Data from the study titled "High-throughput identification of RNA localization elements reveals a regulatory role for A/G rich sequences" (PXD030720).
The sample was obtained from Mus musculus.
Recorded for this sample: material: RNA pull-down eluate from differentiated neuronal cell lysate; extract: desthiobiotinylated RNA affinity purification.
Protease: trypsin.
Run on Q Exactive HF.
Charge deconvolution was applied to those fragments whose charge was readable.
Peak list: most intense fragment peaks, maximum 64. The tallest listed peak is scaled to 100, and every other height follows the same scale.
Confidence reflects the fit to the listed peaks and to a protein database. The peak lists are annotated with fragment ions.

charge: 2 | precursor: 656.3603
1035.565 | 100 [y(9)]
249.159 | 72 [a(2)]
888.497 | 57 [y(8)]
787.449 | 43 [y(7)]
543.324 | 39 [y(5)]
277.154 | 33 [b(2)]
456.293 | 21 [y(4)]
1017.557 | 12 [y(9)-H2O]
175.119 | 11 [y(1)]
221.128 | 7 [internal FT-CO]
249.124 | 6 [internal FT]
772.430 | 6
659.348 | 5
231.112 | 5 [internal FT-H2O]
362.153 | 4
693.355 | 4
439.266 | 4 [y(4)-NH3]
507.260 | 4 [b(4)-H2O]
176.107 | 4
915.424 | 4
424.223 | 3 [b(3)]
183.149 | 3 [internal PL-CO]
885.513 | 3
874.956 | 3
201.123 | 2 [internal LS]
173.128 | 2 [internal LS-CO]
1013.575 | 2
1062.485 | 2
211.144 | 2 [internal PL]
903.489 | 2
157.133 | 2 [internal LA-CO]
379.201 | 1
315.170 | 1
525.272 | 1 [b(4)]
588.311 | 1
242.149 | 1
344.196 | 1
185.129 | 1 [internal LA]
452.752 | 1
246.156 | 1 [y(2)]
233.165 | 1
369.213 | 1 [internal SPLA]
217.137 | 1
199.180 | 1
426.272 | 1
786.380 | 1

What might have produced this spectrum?
YIFTMLSPLAR
Chance of being right: 99%
Runners-up: none close

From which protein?
DNA topoisomerase 2-alpha (Top2a, Q01320), residues 804 to 814.